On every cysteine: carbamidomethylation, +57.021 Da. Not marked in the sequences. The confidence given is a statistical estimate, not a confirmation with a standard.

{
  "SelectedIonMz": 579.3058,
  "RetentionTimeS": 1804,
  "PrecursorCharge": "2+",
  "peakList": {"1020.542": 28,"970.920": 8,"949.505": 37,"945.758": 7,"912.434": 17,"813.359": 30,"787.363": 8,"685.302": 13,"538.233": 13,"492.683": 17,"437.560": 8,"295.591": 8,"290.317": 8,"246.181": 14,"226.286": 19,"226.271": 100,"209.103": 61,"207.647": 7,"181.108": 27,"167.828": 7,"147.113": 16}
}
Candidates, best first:
  HASANGFQVVK	0.99
Modifications: none
Calculated mass: 1156.5989 Da
Error: -1.6 ppm
Explained intensity: 56%
Backbone bonds with an ion: 7 of 10
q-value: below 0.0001
Protein match: Methionine aminopeptidase (CHLRE_06g279750v5, A8J1Z0)
Residues: 274-284
Taxon: Chlamydomonas reinhardtii
Neutral mass: 1156.597 Da
Residues the ladder does not order: S3-G6
Peak labels:
mz,ion
147.113,y1
246.181,y2
949.505,y9
1020.542,y10
209.103,b2
538.233,b6
685.302,b7
813.359,b8
912.434,b9
181.108,a2

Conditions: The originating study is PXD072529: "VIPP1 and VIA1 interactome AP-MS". The study covers Synechocystis sp. PCC 6803 and Chlamydomonas reinhardtii. Experimental condition: extract: co-immunoprecipitation eluate, in-gel trypsin digest. The protease used was trypsin. For these spectra the fragmentation method was HCD.